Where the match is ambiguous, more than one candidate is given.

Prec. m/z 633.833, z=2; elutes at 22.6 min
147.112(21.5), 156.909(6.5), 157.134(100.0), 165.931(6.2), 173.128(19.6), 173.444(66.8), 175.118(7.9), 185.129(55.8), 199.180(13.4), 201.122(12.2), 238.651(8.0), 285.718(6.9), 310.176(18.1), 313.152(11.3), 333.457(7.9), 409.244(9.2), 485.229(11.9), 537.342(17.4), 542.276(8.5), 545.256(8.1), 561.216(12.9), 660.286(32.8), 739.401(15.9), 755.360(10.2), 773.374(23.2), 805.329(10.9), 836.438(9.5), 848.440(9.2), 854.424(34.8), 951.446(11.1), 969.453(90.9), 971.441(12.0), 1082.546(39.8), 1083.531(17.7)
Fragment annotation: 147.112 = y1 +K | 310.176 = y2 +Y | 409.244 = y3 +V | 537.342 = y4 +K | 739.401 = y6 +SD | 854.424 = y7 +D | 969.453 = y8 +D | 485.229 = y8^2+ | 1082.546 = y9 +I | 185.129 = b2 +AL | 951.446 = y8-H2O | 157.134 = a2
Proposed peptides:
  ALIDDSDKVYK - very strong
Molecular formula: C56H91N13O20
Calculated monoisotopic mass: 1265.6503 Da
Explained intensity: 57%
Bond coverage: 8 of 10
Neutral mass: 1265.651 Da

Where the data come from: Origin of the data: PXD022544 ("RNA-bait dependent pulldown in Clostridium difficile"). Source species: Clostridioides difficile 630. Recorded for this sample: strain: 630; material: cell lysate; extract: RNA-bait pull-down eluate (streptavidin beads). Enzyme used for proteolysis: trypsin. Precursors were fragmented using HCD; instrument: Orbitrap Fusion.